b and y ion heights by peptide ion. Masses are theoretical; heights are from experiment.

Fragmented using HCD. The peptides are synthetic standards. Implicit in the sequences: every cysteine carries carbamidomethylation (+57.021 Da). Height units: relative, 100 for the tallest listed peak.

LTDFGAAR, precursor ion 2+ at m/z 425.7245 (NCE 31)
175.119 ... 33 [y1]
215.139 ... 28 [b2]
246.156 ... 3 [y2]
317.193 ... 5 [y3]
330.166 ... 13 [b3]
369.182 ... 1 [y7(2+)]
374.215 ... 34 [y4]
477.234 ... 1 [b4]
521.283 ... 56 [y5]
534.256 ... 1 [b5]
636.310 ... 100 [y6]
676.330 ... 1 [b7]
737.358 ... 44 [y7]

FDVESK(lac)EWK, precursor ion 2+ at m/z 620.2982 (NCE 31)
147.113 ... 56 [y1]
263.103 ... 100 [b2]
333.192 ... 51 [y2]
362.171 ... 25 [b3]
375.195 ... 85 [y5(2+)]
462.235 ... 24 [y3]
489.251 ... 8 [y7(2+)]
491.214 ... 7 [b4]
662.351 ... 24 [y4]
749.383 ... 98 [y5]
778.362 ... 2 [b6]
878.425 ... 93 [y6]
977.494 ... 73 [y7]
1092.521 ... 41 [y8]

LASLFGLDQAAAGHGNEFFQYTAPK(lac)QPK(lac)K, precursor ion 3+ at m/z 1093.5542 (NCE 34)
147.113 ... 7 [y1]
185.128 ... 26 [b2]
272.160 ... 30 [b3]
347.229 ... 12 [y2]
385.245 ... 5 [b4]
435.258 ... 6 [y6(2+)]
444.282 ... 100 [y3]
572.340 ... 6 [y4]
772.456 ... 4 [y5]
869.509 ... 74 [y6]
940.546 ... 21 [y7]
1041.594 ... 19 [y8]
1204.657 ... 15 [y9]
1332.716 ... 5 [y10]
1374.175 ... 5 [y24(2+)]
1479.784 ... 5 [y11]

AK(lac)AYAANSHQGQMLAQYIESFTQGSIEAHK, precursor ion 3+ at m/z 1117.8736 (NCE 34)
147.113 ... 46 [y1]
272.160 ... 100 [b2]
284.172 ... 38 [y2]
343.198 ... 93 [b3]
355.209 ... 32 [y3]
371.198 ... 25 [y7(2+)]
597.336 ... 31 [y5]
650.307 ... 31 [b12(2+)]
715.828 ... 31 [b13(2+)]
741.389 ... 75 [y7]
953.449 ... 39 [b17(2+)]
970.495 ... 46 [y9]
1117.564 ... 33 [y10]
1204.596 ... 92 [y11]
1299.608 ... 32 [b12]
1333.638 ... 66 [y12]
1334.627 ... 70 [b24(2+)]
1446.722 ... 33 [y13]

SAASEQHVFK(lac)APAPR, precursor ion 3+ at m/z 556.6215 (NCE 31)
159.076 ... 100 [b2]
172.108 ... 1 [y3(2+)]
175.119 ... 79 [y1]
220.634 ... 9 [y4(2+)]
230.114 ... 17 [b3]
256.153 ... 4 [y5(2+)]
272.172 ... 12 [y2]
317.146 ... 3 [b4]
343.209 ... 3 [y3]
356.156 ... 2 [b7(2+)]
405.691 ... 1 [b8(2+)]
440.262 ... 58 [y4]
479.225 ... 2 [b9(2+)]
479.279 ... 3 [y8(2+)]
511.299 ... 32 [y5]
547.809 ... 24 [y9(2+)]
579.283 ... 1 [b10(2+)]
611.838 ... 4 [y10(2+)]
663.328 ... 1 [b12(2+)]
676.359 ... 1 [y11(2+)]
711.415 ... 19 [y6]
719.875 ... 21 [y12(2+)]
747.373 ... 1 [b14(2+)]
755.394 ... 42 [y13(2+)]
790.913 ... 6 [y14(2+)]
810.374 ... 2 [b8]
858.483 ... 42 [y7]
957.442 ... 2 [b9]
957.552 ... 17 [y8]
1094.611 ... 10 [y9]
1222.669 ... 1 [y10]
1438.744 ... 1 [y12]

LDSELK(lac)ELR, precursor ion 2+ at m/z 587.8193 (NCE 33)
175.119 ... 27 [y1]
229.118 ... 44 [b2]
288.203 ... 25 [y2]
316.150 ... 10 [b3]
365.727 ... 7 [y5(2+)]
417.246 ... 27 [y3]
445.193 ... 6 [b4]
473.764 ... 2 [y7(2+)]
617.362 ... 58 [y4]
730.446 ... 65 [y5]
859.488 ... 23 [y6]
946.520 ... 100 [y7]
1061.547 ... 72 [y8]

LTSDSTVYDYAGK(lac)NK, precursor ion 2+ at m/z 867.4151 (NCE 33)
147.113 ... 7 [y1]
215.139 ... 35 [b2]
261.156 ... 25 [y2]
302.171 ... 2 [b3]
417.198 ... 14 [b4]
461.272 ... 19 [y3]
504.230 ... 3 [b5]
518.293 ... 58 [y4]
589.330 ... 38 [y5]
605.278 ... 2 [b6]
704.346 ... 2 [b7]
752.394 ... 49 [y6]
867.409 ... 41 [b8]
867.421 ... 41 [y7]
982.436 ... 1 [b9]
1030.484 ... 100 [y8]
1129.552 ... 35 [y9]
1230.600 ... 19 [y10]
1317.632 ... 16 [y11]
1432.659 ... 8 [y12]
1519.691 ... 16 [y13]
1620.739 ... 3 [y14]

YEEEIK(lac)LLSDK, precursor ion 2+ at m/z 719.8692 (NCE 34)
147.113 ... 28 [y1]
262.140 ... 22 [y2]
293.113 ... 92 [b2]
349.172 ... 78 [y3]
388.232 ... 2 [y6(2+)]
422.156 ... 22 [b3]
444.774 ... 5 [y7(2+)]
462.256 ... 66 [y4]
551.198 ... 17 [b4]
575.340 ... 66 [y5]
664.282 ... 4 [b5]
775.456 ... 85 [y6]
864.399 ... 4 [b6]
888.540 ... 53 [y7]
1017.583 ... 46 [y8]
1146.625 ... 100 [y9]
1275.668 ... 25 [y10]

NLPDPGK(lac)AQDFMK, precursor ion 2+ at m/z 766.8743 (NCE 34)
147.113 ... 51 [y1]
228.134 ... 47 [b2]
278.153 ... 10 [y2]
325.187 ... 9 [b3]
425.222 ... 8 [y3]
540.249 ... 7 [y4]
547.271 ... 90 [y9(2+)]
653.311 ... 19 [y11(2+)]
668.307 ... 10 [y5]
739.344 ... 25 [y6]
939.460 ... 10 [y7]
996.482 ... 15 [y8]
1093.535 ... 100 [y9]
1208.562 ... 18 [y10]
1305.614 ... 27 [y11]